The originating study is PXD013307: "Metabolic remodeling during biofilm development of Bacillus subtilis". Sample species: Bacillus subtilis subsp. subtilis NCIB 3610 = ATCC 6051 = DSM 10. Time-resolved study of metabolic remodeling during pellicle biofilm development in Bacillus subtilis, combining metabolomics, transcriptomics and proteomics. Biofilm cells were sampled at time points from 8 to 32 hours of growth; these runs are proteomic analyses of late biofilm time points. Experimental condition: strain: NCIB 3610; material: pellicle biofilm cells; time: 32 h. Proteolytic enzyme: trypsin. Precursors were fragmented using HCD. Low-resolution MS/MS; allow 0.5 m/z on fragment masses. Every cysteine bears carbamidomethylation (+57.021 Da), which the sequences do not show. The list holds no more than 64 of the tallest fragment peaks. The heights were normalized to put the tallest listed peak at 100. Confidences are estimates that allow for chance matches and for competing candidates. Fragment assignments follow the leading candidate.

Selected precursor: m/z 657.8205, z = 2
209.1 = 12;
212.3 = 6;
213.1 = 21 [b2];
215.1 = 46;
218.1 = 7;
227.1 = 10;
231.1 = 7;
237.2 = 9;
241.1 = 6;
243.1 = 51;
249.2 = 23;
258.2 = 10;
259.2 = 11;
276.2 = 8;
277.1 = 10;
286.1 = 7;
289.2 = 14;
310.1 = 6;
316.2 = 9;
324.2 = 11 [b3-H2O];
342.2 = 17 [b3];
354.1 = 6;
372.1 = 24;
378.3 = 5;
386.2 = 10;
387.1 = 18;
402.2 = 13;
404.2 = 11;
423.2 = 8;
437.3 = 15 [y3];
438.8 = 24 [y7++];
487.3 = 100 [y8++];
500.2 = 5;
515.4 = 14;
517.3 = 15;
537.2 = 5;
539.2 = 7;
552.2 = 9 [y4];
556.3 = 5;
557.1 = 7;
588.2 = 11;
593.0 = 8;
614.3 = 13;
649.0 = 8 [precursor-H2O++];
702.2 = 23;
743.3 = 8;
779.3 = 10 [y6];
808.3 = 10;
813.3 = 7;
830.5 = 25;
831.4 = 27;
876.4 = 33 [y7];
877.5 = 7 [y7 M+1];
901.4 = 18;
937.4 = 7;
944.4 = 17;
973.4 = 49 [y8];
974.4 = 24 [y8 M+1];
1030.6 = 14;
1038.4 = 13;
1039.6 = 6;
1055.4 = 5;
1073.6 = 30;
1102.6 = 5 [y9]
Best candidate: DPEPPNIDYVR (0.99)
Modifications: none; Theoretical neutral mass: 1313.6252 Da; Share of listed intensity explained: 34%; Backbone bonds with an ion: 6 of 10; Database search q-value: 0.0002; From protein: Uncharacterized oxidoreductase YrbE (yrbE, O05389); Protein positions: 156-166; Neutral mass: 1313.626 Da; Residues the ladder does not order: D1-P2, N6-I7, Y9-R11